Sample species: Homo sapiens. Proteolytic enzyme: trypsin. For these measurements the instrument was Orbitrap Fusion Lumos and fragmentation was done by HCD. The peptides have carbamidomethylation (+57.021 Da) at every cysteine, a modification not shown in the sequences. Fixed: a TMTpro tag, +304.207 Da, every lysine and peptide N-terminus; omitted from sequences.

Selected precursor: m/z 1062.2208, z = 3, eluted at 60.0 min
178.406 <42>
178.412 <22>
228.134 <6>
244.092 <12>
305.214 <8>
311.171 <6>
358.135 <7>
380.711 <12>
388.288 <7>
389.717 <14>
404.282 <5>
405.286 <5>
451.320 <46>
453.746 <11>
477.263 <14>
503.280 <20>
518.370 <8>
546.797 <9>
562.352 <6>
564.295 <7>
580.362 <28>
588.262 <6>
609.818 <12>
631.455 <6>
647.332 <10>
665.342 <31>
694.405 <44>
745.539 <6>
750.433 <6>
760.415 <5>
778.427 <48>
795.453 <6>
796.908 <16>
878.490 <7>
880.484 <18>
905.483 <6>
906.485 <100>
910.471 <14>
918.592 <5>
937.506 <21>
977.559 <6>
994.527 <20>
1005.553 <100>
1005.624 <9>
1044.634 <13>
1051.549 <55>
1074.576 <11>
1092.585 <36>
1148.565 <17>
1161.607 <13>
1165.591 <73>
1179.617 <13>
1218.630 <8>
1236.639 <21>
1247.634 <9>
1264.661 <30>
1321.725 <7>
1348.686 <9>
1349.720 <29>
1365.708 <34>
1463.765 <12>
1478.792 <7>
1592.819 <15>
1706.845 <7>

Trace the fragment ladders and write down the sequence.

The precursor appears at m/z 1062.2208 with charge 3+; its neutral mass is 3183.641 Da.

From a start of water plus a proton (19.018), the y ions read from the C-terminal end:
y1 451.320: +432.302 = K(+304.21)
y2 580.362: +129.042 = E
y3 694.405: +114.043 = N
y4 880.484: +186.079 = W
y5 937.506: +57.022 = G
y6 994.527: +57.021 = G
y7 1051.549: +57.022 = G
y8 1165.591: +114.042 = N
y9 1264.661: +99.070 = V
y10 1365.708: +101.047 = T
y11 1478.792: +113.084 = L/I
Interval from the last y ion to the full peptide (MH+): 1705.86 = an open gap

b ladder, read from the N-terminal end, beginning with a proton (1.007):
b2 477.263: +476.256 = a gap that could be D + G, after taking off the terminal +304.21
b3 564.295: +87.032 = S
b4 665.342: +101.047 = T
b5 778.427: +113.085 = L/I
b6 906.485: +128.058 = Q
b7 1005.553: +99.068 = V
b8 1092.585: +87.032 = S
b9 1179.617: +87.032 = S
b10 1236.639: +57.022 = G
b11 1349.720: +113.081 = L/I
b12 1463.765: +114.045 = N
b13 1592.819: +129.054 = E
b14 1706.845: +114.026 = N

Reading, N- to C-terminus: [gap 476.256]STLQVSSGLNENLTVNGGGWNEK (unresolved stretches are given as masses). Read L as L or I.

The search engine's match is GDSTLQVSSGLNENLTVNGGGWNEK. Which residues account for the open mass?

476.256 Da is (tmtpro)-GD, whose residues add up to 476.256.
Its calculated mass is 3183.629 Da, and the precursor gives 3183.641.

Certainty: 99%
Ion assignments:
mz,ion
1005.553,b7
906.485,b6
1165.591,y8
1051.549,y7
778.427,b5
451.320,y1
694.405,y3
1092.585,b8
1365.708,y10
665.342,b4
1264.661,y9
1349.720,b11
580.362,y2
937.506,y5
1236.639,b10
994.527,y6
880.484,y4
1148.565,y8-NH3
1592.819,b13
477.263,b2
1179.617,b9
1161.607,b9-H2O
1463.765,b12
244.092,int. NE
1074.576,b8-H2O
647.332,b4-H2O
1247.634,y9-NH3
1348.686,y10-NH3
1218.630,b10-H2O
305.214,intact tag
878.490,a6
358.135,int. NEN
1478.792,y11
564.295,b3
1706.845,b14
1321.725,a11
977.559,a7
562.352,y2-H2O
750.433,a5
228.134,int. QV
760.415,b5-H2O